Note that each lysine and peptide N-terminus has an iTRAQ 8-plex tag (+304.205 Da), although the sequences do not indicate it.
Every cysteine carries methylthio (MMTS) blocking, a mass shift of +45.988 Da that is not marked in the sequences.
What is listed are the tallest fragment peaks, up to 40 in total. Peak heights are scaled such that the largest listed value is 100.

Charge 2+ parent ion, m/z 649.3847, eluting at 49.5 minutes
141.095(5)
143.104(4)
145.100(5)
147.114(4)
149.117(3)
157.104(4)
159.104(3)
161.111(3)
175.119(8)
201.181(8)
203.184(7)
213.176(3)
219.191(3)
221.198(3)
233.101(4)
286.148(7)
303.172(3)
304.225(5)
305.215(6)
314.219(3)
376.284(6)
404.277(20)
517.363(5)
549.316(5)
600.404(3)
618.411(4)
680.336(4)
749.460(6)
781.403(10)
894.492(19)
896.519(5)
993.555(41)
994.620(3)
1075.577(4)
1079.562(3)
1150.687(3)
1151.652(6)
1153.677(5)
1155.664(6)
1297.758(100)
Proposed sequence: VITMFVQR
Reliability: confident, 99%
Runners-up: n/a
Mods: only the fixed ones | Elemental formula: C52[13C]7H100N15[15N]O14S | Theoretical neutral mass: 1296.7531 Da | Precursor error: +1.4 ppm | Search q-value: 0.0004 | Species: Homo sapiens | Observed mass: 1296.755 Da
Peak annotations:
mz,ion
175.119,y(1)
286.148,y(2)-NH3
303.172,y(2)
305.215,intact tag
376.284,a(1)
404.277,b(1)
517.363,b(2)
549.316,y(4)
600.404,b(3)-H2O
618.411,b(3)
749.460,b(4)
781.403,y(6)
894.492,y(7)
896.519,b(5)
1297.758,parent

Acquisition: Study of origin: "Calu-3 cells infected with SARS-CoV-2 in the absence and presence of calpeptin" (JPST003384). Sample: Homo sapiens. Sample conditions: strain: Calu-3; material: cells. The enzyme used for digestion was trypsin. The experiment used TripleTOF 5600 as its mass spectrometer.